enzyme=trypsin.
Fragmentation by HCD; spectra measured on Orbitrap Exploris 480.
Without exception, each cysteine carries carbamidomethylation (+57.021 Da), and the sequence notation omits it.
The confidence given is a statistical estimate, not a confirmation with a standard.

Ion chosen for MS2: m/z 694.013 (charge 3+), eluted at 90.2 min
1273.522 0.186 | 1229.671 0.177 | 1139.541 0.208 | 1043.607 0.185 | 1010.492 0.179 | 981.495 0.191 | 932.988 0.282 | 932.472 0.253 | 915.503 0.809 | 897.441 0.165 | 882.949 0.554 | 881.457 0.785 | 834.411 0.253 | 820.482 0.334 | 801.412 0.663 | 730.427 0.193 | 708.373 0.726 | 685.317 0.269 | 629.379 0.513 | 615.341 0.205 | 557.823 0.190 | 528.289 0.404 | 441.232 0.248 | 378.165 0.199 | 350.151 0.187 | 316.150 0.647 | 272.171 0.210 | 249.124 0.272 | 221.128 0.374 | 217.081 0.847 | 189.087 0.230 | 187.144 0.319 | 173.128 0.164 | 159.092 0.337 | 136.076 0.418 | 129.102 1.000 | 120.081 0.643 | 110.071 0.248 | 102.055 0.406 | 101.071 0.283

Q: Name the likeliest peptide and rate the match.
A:
1) TDVYWWDAKGQTPLFPR [very high]

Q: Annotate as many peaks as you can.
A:
272.171: y2
629.379: y5
730.427: y6
915.503: y8
1043.607: y9
557.823: y10²⁺
1229.671: y11
615.341: y11²⁺
708.373: y12²⁺
801.412: y13²⁺
882.949: y14²⁺
932.472: y15²⁺
217.081: b2
316.150: b3
981.495: y16-NH3²⁺
189.087: a2
350.151: YW internal
378.165: DVY internal
101.071: immonium Q
120.081: immonium F
136.076: immonium Y
159.092: immonium W

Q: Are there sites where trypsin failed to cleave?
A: Cleavage was missed after K9, for a total of 1.

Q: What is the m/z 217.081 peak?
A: m/z 217.081 is b2: the first 2 residues (TD), charge 1+.

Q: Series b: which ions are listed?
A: b2 and b3.